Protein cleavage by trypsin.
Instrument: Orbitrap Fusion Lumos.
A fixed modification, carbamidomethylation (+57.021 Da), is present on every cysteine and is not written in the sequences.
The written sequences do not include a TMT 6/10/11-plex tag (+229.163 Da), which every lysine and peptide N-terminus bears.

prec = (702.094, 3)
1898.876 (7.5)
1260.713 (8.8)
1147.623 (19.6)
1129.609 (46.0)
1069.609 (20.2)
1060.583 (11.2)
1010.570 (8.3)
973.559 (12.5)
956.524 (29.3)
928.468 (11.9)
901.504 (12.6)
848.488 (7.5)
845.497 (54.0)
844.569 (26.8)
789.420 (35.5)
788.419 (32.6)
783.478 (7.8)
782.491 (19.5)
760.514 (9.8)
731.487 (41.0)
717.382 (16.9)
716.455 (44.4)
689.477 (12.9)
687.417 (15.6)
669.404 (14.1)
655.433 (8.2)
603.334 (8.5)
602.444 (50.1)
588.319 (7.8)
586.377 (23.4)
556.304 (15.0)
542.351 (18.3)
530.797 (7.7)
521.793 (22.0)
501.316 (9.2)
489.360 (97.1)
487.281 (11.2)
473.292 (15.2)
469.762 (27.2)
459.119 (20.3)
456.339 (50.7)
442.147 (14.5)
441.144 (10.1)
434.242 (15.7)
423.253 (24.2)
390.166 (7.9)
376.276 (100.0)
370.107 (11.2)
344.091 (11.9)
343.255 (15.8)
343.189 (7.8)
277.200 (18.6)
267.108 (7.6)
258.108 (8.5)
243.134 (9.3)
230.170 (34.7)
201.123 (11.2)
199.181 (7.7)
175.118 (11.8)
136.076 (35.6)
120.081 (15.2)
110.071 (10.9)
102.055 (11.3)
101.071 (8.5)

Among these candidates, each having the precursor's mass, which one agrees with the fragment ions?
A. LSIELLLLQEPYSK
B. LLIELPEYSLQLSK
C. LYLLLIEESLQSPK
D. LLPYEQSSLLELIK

The answer is D. Matched b and y ions by option: 2 for A, 3 for B, 2 for C and 13 for D.

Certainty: firm, 99%
Annotation: 101.071 -> imm Q, 102.055 -> imm E, 136.076 -> imm Y, 201.123 -> internal-SL, 230.170 -> intact tag, 243.134 -> internal-LE, 258.108 -> internal-EQ, 343.255 -> b1, 376.276 -> y1, 390.166 -> internal-PYE, 456.339 -> b2, 489.360 -> y2, 602.444 -> y3, 716.455 -> b4, 731.487 -> y4, 844.569 -> y5, 845.497 -> b5, 956.524 -> b6-NH3, 973.559 -> b6, 1060.583 -> b7, 1129.609 -> b8-H2O, 1147.623 -> b8, 1260.713 -> b9